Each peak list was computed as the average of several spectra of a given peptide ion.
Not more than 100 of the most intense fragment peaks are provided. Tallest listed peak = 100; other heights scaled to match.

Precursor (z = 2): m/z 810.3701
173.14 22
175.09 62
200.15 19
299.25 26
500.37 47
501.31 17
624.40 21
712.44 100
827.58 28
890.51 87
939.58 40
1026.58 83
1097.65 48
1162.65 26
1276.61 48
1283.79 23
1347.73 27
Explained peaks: 175.09 (y1) | 712.44 (b8-H2O) | 827.58 (b9-NH3) | 890.51 (y7) | 1276.61 (y11) | 1347.73 (y12)
Peptide: SGQADASLNPDM(ox)ELR
ID confidence: 0.90
Next best: -
Modifications: oxidation on M12
Formula: C64H106N20O27S
Monoisotopic mass: 1618.7257 Da
Explained intensity: 49%
Cleavages seen: 4 of 14
Residues the ladder does not order: S1-Q3, D5-L8, N9-L14

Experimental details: Sample from Zea mays. Fragmentation = HCD. Fragment tolerance: 0.5 m/z.